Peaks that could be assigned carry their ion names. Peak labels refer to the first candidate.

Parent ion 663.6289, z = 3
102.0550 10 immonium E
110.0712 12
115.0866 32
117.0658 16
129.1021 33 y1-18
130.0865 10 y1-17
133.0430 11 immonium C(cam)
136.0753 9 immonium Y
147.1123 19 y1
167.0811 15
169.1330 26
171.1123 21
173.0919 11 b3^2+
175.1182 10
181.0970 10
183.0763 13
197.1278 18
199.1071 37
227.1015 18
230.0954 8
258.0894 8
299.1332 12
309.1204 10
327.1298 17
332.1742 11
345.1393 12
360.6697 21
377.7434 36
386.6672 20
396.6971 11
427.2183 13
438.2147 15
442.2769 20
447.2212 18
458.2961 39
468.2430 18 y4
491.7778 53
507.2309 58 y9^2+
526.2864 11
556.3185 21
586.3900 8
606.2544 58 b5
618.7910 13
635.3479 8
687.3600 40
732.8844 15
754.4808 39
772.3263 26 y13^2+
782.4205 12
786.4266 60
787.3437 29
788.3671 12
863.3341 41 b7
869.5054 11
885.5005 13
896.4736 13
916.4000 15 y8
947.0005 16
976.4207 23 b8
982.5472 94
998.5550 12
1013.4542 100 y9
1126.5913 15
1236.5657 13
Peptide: KTDTC(cam)PC(cam)IPEGFDGTYK (prob. 0.99)
Formula: C85H129N21O30S2; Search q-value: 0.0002; Precursor neutral mass: 1987.865 Da; Order not shown by the fragments: K1-D3, P6-C7, E10-D13, G14-Y16

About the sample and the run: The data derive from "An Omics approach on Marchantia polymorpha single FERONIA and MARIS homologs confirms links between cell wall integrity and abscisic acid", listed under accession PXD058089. The sample under study is from Marchantia polymorpha. Recorded for this sample: run type: fraction series; material: thallus with rhizoids; pooled conditions: Tak-1, Tak-2, Mpfer-1, Mpmri-1; extract: strong cation exchange fractionation; fraction: SCX fraction 6. Digest: trypsin. Instrument = Q Exactive Plus; fragmentation = HCD.